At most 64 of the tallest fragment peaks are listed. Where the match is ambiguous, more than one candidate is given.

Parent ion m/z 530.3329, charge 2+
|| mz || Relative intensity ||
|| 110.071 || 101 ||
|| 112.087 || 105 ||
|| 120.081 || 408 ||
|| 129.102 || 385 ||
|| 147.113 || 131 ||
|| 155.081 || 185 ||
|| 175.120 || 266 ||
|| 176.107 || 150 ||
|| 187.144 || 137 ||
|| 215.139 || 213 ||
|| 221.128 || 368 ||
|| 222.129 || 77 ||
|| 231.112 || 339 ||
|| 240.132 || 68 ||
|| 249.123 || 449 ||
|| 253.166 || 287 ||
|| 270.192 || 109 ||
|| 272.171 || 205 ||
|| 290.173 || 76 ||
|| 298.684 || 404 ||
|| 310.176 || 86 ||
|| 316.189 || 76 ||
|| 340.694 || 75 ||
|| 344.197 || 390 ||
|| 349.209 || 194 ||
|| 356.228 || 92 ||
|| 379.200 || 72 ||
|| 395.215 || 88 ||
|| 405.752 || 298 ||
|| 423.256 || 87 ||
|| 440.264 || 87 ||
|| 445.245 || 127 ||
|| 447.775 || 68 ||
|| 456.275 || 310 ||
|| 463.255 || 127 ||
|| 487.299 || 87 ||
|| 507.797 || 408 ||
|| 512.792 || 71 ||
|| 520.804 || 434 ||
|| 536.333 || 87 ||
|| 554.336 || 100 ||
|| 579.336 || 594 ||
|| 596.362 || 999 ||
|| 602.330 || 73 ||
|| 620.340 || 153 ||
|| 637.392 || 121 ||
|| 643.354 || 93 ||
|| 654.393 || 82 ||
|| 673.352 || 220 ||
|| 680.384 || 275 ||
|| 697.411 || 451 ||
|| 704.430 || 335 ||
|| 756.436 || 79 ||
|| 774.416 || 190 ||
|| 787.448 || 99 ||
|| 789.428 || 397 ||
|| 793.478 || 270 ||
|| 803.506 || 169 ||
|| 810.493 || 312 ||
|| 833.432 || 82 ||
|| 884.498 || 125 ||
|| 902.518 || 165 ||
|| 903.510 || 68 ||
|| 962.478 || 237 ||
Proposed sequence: KQVPAILYK
How sure: high
Competing matches: none
Elemental formula: C51H86N12O12 | Theoretical neutral mass: 1058.6488 Da | Precursor mass error: +2.3 ppm | Intensity explained: 11% | Bonds covered: 5 of 8 | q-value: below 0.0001 | From protein: Peptidase M16 domain protein (Amuc_0576, B2UPD6) | Location: 637-645 | Organism: Akkermansia muciniphila | Neutral mass: 1058.651 Da | Stretches of unproven order: K1-Q2, P4-I6
Fragment ions:
mz,ion
129.102,y1-18
147.113,y1
240.132,b2-17
310.176,y2
356.228,b3
423.256,y3
637.392,b6
704.430,y6
803.506,y7

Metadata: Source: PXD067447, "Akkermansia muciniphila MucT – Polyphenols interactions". Derived from Akkermansia muciniphila ATCC BAA-835. Proteolysis: trypsin. Fragmentation: HCD; instrument: Orbitrap Exploris 480.